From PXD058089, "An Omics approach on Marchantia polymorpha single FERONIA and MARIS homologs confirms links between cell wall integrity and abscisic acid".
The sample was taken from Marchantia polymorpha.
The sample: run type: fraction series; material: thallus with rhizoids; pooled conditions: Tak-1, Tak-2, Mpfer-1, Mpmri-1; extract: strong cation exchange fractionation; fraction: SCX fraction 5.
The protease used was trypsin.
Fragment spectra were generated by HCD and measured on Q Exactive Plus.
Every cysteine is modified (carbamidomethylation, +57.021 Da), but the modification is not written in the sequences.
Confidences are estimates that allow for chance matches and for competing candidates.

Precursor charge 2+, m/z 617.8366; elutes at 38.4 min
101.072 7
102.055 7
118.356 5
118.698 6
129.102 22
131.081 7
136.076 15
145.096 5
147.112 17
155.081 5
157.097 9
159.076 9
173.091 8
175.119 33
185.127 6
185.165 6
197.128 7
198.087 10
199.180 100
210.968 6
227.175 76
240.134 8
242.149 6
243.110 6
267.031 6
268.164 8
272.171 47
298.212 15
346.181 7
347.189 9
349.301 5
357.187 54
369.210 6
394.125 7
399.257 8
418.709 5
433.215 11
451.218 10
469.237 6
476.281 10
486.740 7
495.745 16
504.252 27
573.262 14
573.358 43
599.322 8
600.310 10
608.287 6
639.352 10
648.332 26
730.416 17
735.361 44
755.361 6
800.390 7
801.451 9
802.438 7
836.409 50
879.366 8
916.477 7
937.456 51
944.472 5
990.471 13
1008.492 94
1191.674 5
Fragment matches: 199.180 [a2], 1008.492 [y10], 227.175 [b2], 937.456 [y9], 836.409 [y8], 735.361 [y7], 175.119 [y1], 648.332 [y6], 495.745 [y10-18^2+], 298.212 [b3], 476.281 [y4], 173.091 [internal AT], 399.257 [b4], 185.127 [internal LA], 469.237 [y9^2+], 155.081 [internal AT-18], 145.096 [internal AT-28], 418.709 [y8^2+]
Best candidate: LLATTSGDTTVR
Confidence: 99%
Formula: C51H91N15O20
Share of listed intensity explained: 51%
Backbone bonds with an ion: 7 of 11
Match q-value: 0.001
From protein: RING-type domain-containing protein (AXG93_209s1200, A0A176VJ12)